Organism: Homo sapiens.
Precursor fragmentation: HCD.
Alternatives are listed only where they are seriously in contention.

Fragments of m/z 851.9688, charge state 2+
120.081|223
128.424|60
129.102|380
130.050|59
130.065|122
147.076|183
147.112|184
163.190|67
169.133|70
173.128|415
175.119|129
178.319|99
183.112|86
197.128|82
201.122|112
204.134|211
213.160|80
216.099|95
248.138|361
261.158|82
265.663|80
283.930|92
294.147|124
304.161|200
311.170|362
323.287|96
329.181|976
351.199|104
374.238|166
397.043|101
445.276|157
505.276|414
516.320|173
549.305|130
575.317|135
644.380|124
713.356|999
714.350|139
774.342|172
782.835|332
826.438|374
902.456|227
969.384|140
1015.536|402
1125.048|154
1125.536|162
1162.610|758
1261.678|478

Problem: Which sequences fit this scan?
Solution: LSQIVFIEEQAAGIGK
Chance of being right: 99%
Alternative assignments: nothing close

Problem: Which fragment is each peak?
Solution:
147.11: y1+
204.13: y2+
374.24: y4+
445.28: y5+
516.32: y6+
644.38: y7+
902.46: y9+
1015.54: y10+
1162.61: y11+
1261.68: y12+
201.12: b2+
329.18: b3+
129.10: y1-H2O+
183.11: b2-H2O+
311.17: b3-H2O+
173.13: a2+
213.16: IV internal
216.10: SQ internal
261.16: FI internal
120.08: immonium F

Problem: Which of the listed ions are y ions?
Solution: y1, y2, y4, y5, y6, y7, y9, y10, y11 and y12.